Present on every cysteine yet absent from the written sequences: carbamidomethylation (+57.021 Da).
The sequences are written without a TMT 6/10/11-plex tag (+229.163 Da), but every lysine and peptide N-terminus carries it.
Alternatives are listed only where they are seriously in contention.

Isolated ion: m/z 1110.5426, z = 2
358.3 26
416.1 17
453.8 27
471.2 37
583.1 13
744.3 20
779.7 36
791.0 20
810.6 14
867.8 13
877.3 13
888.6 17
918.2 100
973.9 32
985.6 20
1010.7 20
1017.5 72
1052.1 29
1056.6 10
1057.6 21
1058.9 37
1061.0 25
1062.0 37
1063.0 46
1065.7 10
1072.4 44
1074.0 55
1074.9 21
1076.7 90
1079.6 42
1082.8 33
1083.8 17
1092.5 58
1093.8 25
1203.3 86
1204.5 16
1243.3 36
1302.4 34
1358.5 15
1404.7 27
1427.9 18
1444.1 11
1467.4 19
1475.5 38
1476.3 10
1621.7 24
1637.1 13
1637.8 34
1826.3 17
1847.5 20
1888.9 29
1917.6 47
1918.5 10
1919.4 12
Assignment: QLLCTNEDVSSPASADQR (prob. 0.90)
Modifications: only the fixed ones; Formula: C87[13C]4H151N26[15N]O35S; Error: +0.7 ppm; Matched intensity: 29%; Bond coverage: 5 of 17; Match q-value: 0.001; From protein: Sideroflexin-4 (SFXN4, Q6P4A7); Location: 67-84
Assignments:
mz,ion
918.2,y9+
1203.3,b8+
1017.5,y10+
1917.6,b16+
471.2,b2+
1302.4,b9+
358.3,b1+
744.3,b4+ or y7+
1204.5,b8+ 13C
1358.5,y13-NH3+
1918.5,b16+ 13C

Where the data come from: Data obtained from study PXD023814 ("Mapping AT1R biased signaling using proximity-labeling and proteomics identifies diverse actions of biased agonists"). Source organism: Homo sapiens. Sample details: material: cells (streptavidin-enriched proximity-labeled proteins); genotype: doxycycline-inducible AT1R-APEX overexpression; extract: biotin-streptavidin enrichment; method: TMT multiplexed labeling, Orbitrap. Digestion enzyme: trypsin. Spectra were acquired by CID fragmentation. Fragment tolerance: 0.5 m/z.